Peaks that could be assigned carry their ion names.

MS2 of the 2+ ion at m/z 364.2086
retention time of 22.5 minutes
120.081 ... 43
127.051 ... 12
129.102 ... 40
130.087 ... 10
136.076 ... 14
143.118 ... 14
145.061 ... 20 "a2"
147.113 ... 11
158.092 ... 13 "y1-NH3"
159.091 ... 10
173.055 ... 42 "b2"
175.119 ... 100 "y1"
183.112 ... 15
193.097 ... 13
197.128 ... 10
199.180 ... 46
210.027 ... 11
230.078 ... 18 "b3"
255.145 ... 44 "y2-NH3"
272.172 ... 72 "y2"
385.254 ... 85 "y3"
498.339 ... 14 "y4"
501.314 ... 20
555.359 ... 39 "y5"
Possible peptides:
1) DGGILPR - 99%
Molecular formula: C31H54N10O10
Monoisotopic mass: 726.4024 Da
Matched intensity: 62%
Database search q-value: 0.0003
From protein: Kinesin-like protein KIF20A (KIF20A, O95235)
Protein positions: 176-182
Observed mass: 726.403 Da
Residues whose order the peaks leave open: D1-G2

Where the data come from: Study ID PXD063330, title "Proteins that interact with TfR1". Source species: Homo sapiens. Experimental condition: material: cell lysate immunoprecipitate; genotype: stable Flag-TfR1 expression; treatment: anti-Flag pull-down (bait Flag-TfR1); extract: anti-Flag immunoprecipitation, gel-excised tryptic digest. Proteins were subjected to digestion with trypsin. For these measurements the instrument was Q Exactive and fragmentation was done by HCD.